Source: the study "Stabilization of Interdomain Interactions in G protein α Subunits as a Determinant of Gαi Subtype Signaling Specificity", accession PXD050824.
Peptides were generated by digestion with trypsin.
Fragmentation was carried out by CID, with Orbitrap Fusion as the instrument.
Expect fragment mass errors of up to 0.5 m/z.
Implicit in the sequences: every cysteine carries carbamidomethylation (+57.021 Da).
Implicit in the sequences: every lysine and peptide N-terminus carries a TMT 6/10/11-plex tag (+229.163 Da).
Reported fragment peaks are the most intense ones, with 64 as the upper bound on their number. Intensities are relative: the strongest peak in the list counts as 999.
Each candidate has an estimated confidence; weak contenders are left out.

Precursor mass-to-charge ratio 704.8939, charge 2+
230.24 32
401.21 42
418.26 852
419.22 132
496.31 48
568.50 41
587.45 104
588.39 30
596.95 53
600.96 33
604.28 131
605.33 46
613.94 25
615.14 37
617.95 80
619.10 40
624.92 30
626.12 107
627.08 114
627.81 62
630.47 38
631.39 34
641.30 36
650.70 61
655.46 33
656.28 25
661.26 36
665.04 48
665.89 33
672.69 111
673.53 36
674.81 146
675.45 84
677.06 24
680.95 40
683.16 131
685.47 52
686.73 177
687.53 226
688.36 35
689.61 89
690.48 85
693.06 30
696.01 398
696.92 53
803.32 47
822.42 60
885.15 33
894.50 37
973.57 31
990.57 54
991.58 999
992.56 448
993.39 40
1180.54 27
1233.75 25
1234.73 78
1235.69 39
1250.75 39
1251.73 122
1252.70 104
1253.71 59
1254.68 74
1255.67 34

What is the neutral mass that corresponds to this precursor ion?
It is 1407.773 Da, since (m/z − 1.00728) × 2 gives that value.

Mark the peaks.
401.21 y4-17, 418.26 y4, 419.22 y4 isotope, 587.45 b1, 588.39 b1 isotope, 617.95 b8(2+), 685.47 b2-17, 696.01 precursor-18(2+), 822.42 y8, 973.57 b5-18, 991.58 b5, 992.56 b5 isotope, 1234.73 b8, 1235.69 b8 isotope

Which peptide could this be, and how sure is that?
KDSSDSGVR (prob. 90%)

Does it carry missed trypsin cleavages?
Cleavage did not occur after K1; the total is 1.

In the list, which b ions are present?
b1, b5 and b8.